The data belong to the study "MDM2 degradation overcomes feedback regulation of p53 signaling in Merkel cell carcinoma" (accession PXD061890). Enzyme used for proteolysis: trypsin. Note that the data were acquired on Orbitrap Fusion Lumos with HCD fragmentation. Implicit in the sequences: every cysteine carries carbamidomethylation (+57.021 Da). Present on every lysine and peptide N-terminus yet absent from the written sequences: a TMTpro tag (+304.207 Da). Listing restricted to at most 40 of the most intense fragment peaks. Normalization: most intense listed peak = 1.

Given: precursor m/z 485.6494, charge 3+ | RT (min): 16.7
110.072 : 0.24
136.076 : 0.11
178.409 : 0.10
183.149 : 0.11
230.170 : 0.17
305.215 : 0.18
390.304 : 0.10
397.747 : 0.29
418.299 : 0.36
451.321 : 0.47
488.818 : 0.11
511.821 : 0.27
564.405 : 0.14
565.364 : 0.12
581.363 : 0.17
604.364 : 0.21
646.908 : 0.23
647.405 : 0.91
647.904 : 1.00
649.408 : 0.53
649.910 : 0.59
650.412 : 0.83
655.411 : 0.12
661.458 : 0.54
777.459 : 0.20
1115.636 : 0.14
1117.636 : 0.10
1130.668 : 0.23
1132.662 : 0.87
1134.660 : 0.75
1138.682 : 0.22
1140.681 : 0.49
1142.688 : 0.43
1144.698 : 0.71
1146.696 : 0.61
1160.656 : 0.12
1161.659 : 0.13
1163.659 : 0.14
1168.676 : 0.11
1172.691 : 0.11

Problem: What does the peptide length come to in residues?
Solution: 7 residues.

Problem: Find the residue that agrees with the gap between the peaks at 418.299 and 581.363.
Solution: The gap amounts to 163.064; the matching residue is tyrosine (Y) at residue mass 163.063.

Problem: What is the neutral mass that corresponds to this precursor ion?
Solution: A neutral mass of 1453.926 Da follows from (m/z − 1.00728) × 3.

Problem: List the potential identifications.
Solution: LYGRPIK [99%]

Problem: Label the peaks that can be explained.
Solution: 136.076 immonium Y, 305.215 tag ion, 390.304 a1, 397.747 b4^2, 418.299 b1, 451.321 y1, 564.405 y2, 581.363 b2, 661.458 y3, 777.459 b4-NH3